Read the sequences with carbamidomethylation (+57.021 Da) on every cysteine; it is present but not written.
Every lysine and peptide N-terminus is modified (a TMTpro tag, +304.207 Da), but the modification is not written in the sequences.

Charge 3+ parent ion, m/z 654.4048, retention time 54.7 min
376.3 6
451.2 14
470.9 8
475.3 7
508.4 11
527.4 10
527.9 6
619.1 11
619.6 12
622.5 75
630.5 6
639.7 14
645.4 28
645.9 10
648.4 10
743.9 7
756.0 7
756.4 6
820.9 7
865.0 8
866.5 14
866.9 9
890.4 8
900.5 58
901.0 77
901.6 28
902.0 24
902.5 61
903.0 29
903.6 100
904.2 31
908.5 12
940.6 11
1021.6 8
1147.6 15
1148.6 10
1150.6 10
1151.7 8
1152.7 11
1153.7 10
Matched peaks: y(1) (451.2), b(6) (908.5), y(3) (940.6), y(4) 2+ (527.4), b(6)-H2O (890.4), y(3) 2+ (470.9), b(7) (1021.6), b(2) (475.3), b(9) 2+ (756.0), y(8) 2+ (743.9), b(1) (376.3)
Top candidate: AVSSQMIGKK (90%)
PTMs: only the fixed ones
Theoretical neutral mass: 1960.1961 Da
Cleavages seen: 5 of 9
Protein match: Succinate--CoA ligase [ADP-forming] subunit beta, mitochondrial (SUCLA2, Q9P2R7)
Position in protein: 130-139
Taxon: Homo sapiens
Order taken from the database: S3-M6, G8-K9

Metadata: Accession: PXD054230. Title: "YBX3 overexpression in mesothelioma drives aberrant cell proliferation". Sample origin: Homo sapiens. Recorded for this sample: material: cultured cells; mixed conditions: mesothelioma patient-derived cell lines 7T, 8T, 13T and healthy primary control cells. Digestion: trypsin. The spectra come from Orbitrap Fusion Lumos, and fragmentation was by CID. Fragment m/z values are accurate only to about 0.5.